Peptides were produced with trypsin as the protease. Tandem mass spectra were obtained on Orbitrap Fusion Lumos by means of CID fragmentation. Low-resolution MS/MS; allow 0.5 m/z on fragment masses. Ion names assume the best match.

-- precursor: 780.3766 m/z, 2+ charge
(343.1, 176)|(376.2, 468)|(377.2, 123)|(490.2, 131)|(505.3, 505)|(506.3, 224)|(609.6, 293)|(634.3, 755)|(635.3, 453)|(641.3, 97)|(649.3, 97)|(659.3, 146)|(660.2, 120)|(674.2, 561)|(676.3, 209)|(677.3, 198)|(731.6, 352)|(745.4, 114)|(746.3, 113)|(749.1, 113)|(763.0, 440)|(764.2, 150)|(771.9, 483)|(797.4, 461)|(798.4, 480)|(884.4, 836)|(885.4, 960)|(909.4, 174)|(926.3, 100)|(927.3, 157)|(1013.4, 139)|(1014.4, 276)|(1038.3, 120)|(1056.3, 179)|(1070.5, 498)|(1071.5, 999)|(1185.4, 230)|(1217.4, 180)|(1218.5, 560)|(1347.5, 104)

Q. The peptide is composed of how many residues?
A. Residues: 11.

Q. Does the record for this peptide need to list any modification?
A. Yes, modified as follows: a TMT 6/10/11-plex tag on K11.

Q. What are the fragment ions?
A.
376.2,y1
505.3,y2
634.3,y3
797.4,y4
884.4,y5
1013.4,y6
1070.5,y7
1217.4,y8
674.2,y9^2
343.1,b3
490.2,b4
676.3,b6
926.3,b8
659.3,b6-NH3
745.4,b7-H2O
909.4,b8-NH3
1038.3,b9-NH3
377.2,y1 13C
506.3,y2 13C

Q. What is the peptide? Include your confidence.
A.
1. VNEFGESYEEK(tmt) [almost certain]

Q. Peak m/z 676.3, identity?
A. Identity of m/z 676.3: b6 - the first 6 residues (VNEFGE), charge 1+.

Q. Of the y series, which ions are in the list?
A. y1, y2, y3, y4, y5, y6, y7, y8 and y9.